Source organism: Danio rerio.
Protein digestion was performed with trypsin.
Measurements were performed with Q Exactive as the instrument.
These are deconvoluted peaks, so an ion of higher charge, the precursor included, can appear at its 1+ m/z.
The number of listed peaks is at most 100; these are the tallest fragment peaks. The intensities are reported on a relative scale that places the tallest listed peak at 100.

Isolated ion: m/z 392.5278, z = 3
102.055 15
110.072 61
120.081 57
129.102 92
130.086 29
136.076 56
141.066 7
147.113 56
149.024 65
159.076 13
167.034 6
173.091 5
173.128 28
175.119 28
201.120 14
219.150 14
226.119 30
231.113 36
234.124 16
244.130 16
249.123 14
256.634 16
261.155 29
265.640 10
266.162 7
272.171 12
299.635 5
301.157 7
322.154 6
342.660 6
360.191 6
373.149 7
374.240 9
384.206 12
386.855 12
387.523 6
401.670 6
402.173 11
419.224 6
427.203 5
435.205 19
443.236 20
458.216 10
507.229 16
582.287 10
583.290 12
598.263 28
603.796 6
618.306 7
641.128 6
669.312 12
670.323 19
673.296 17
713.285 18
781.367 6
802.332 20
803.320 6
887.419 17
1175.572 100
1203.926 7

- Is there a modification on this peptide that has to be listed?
  No reportable modification.

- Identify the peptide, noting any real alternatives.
  HKYEDEINK (confidence 99%)

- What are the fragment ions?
  147.113: y1+ | 261.155: y2+ | 374.240: y3+ | 618.306: y5+ | 266.162: b2+ | 673.296: b5+ | 802.332: b6+ | 401.670: b6++ | 458.216: b7++ | 129.102: y1-H2O+ | 130.086: y1-NH3+ | 244.130: y2-NH3+ | 386.855: parent-NH3+++ | 1175.572: parent+ | 102.055: imm. E | 110.072: imm. H | 136.076: imm. Y